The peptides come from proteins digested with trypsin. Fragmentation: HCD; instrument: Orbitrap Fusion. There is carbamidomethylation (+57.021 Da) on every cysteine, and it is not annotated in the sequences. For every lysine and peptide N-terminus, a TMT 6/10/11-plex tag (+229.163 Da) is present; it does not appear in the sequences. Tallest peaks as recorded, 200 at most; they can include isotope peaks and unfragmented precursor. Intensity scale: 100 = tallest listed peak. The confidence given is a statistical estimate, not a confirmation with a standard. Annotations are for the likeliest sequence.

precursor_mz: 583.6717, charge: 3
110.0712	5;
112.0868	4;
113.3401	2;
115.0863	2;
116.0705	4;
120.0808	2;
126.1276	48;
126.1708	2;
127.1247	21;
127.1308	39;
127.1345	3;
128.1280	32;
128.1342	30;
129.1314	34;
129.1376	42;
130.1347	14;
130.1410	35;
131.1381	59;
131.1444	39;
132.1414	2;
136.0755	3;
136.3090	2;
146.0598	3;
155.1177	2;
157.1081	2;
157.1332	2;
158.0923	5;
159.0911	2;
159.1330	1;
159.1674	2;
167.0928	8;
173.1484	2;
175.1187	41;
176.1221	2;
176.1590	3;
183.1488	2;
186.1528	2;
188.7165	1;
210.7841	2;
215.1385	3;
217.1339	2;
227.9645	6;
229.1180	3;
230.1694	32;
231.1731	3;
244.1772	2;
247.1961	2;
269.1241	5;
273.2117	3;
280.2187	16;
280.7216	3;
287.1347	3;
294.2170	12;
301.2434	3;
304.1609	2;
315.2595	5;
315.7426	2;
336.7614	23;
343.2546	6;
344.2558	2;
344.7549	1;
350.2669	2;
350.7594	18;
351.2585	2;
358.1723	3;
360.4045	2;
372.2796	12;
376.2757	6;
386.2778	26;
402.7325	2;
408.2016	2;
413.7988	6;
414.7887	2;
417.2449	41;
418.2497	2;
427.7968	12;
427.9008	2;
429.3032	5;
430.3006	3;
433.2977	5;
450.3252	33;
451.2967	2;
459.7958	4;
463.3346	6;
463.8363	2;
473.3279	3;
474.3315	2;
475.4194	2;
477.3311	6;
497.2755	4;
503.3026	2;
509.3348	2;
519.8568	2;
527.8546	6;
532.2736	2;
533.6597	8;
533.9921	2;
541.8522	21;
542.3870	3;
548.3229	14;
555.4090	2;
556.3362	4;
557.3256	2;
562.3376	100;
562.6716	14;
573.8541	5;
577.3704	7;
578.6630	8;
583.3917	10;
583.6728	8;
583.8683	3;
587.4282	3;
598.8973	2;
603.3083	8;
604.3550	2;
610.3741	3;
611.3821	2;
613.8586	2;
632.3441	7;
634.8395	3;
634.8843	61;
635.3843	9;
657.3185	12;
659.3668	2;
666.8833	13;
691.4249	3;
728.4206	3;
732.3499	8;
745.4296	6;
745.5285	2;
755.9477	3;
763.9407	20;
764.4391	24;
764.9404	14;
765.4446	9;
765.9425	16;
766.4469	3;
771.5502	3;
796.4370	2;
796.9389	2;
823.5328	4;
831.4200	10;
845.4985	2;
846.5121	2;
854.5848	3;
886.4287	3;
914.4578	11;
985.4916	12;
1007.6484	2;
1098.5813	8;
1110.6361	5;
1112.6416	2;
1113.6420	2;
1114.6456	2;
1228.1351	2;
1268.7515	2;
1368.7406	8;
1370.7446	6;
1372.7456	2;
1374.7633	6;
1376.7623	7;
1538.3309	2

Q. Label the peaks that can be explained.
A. 175.1187 [y1 +R], 304.1609 [y2 +E], 417.2449 [y3 +L], 532.2736 [y4 +D], 603.3083 [y5 +A], 732.3499 [y6 +E], 831.4200 [y7 +V], 587.4282 [b1 +K], 294.2170 [b1++], 350.7594 [b2++ +L], 771.5502 [b3 +A], 386.2778 [b3++], 459.7958 [b4++ +M(+15.99)], 509.3348 [b5++ +V], 573.8541 [b6++ +E], 666.8833 [b8++ +AD], 157.1081 [y1-H2O], 158.0923 [y1-NH3], 287.1347 [y2-NH3], 914.4578 [y8-CH4SO], 985.4916 [y9-CH4SO], 1098.5813 [y10-CH4SO], 854.5848 [b4-CH4SO], 562.3376 [parent-CH4SO+++], 583.6728 [parent+++], 112.0868 [imm(R-NH3)], 230.1694 [whole tag], 126.1276 [tag reporter], 127.1247 [tag reporter], 127.1308 [tag reporter], 127.1345 [tag reporter], 128.1280 [tag reporter], 128.1342 [tag reporter], 129.1314 [tag reporter], 129.1376 [tag reporter], 130.1347 [tag reporter], 130.1410 [tag reporter], 131.1381 [tag reporter], 131.1444 [tag reporter], 132.1414 [tag reporter isotope], 176.1221 [y1 isotope], 231.1731 [whole tag isotope], 351.2585 [b2++ isotope], 418.2497 [y3 isotope], 562.6716 [parent-CH4SO+++ isotope]

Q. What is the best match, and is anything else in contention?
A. KLAM(+15.99)VEADLER
ID confidence: 0.99
Other candidates: none in contention

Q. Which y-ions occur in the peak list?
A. y1, y2, y3, y4, y5, y6 and y7.

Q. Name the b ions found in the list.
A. b1, b2, b3, b4, b5, b6 and b8.

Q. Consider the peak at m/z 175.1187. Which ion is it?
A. Peak m/z 175.1187 -> y1: the last residue (R), charge 1+.

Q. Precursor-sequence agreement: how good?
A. Calculated m/z 583.6709 implies an error of +1.4 ppm.